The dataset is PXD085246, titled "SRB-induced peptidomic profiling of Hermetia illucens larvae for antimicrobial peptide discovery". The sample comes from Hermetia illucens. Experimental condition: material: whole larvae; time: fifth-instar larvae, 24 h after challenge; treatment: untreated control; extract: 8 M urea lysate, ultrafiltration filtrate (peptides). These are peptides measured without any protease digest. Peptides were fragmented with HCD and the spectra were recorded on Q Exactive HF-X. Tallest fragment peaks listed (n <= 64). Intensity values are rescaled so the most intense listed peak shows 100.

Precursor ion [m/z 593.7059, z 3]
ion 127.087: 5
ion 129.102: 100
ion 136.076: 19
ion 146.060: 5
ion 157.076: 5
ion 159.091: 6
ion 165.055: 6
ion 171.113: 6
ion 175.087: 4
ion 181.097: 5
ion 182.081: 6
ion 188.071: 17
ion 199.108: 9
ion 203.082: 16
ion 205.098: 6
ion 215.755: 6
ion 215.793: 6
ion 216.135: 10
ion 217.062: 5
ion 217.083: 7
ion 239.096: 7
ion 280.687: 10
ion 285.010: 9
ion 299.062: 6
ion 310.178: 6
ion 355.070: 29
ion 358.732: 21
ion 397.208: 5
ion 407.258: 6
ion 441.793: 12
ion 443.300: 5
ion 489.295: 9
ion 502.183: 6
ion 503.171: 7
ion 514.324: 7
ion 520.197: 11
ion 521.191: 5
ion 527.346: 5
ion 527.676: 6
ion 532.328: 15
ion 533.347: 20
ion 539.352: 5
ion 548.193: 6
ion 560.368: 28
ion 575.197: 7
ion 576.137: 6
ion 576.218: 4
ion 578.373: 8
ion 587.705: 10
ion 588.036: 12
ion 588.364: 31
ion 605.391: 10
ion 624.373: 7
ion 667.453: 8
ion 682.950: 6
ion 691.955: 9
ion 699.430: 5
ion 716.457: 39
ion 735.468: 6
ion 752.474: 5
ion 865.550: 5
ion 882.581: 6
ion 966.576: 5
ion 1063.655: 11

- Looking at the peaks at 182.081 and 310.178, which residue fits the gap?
  For a gap of 128.097, the match is lysine (K), with residue mass 128.095.

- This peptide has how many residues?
  15 residues long.

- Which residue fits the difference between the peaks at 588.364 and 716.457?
  It works out to 128.093, which fits lysine (K) (residue mass 128.095).

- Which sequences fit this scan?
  {"RGKFVKPTLKKVSKY": "very strong"}

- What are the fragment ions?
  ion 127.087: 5 ?
ion 129.102: 100 ?
ion 136.076: 19 Y immonium
ion 146.060: 5 ?
ion 157.076: 5 ?
ion 159.091: 6 ?
ion 165.055: 6 ?
ion 171.113: 6 ?
ion 175.087: 4 ?
ion 181.097: 5 ?
ion 182.081: 6 y1
ion 188.071: 17 ?
ion 199.108: 9 y3 2+
ion 203.082: 16 ?
ion 205.098: 6 ?
ion 215.755: 6 ?
ion 215.793: 6 ?
ion 216.135: 10 ?
ion 217.062: 5 ?
ion 217.083: 7 ?
ion 239.096: 7 ?
ion 280.687: 10 ?
ion 285.010: 9 ?
ion 299.062: 6 ?
ion 310.178: 6 y2
ion 355.070: 29 ?
ion 358.732: 21 b6 2+
ion 397.208: 5 y3
ion 407.258: 6 b7 2+
ion 441.793: 12 ?
ion 443.300: 5 int. KKVS
ion 489.295: 9 b4
ion 502.183: 6 ?
ion 503.171: 7 ?
ion 514.324: 7 b9 2+
ion 520.197: 11 ?
ion 521.191: 5 ?
ion 527.346: 5 ?
ion 527.676: 6 ?
ion 532.328: 15 y9 2+
ion 533.347: 20 ?
ion 539.352: 5 ?
ion 548.193: 6 ?
ion 560.368: 28 a5
ion 575.197: 7 ?
ion 576.137: 6 ?
ion 576.218: 4 ?
ion 578.373: 8 b10 2+
ion 587.705: 10 parent-H2O 3+
ion 588.036: 12 parent-NH3 3+
ion 588.364: 31 b5
ion 605.391: 10 ?
ion 624.373: 7 y5
ion 667.453: 8 int. PTLKKV
ion 682.950: 6 b12-H2O 2+
ion 691.955: 9 b12 2+
ion 699.430: 5 b6-NH3
ion 716.457: 39 b6
ion 735.468: 6 b13 2+
ion 752.474: 5 y6
ion 865.550: 5 y7
ion 882.581: 6 ?
ion 966.576: 5 ?
ion 1063.655: 11 y9

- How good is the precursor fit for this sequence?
  The calculated m/z equals 593.7050; accordingly, the error equals +1.6 ppm.

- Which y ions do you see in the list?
  y1, y2, y3, y5, y6, y7 and y9.

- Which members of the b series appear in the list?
  b4, b5, b6, b7, b9, b10, b12 and b13.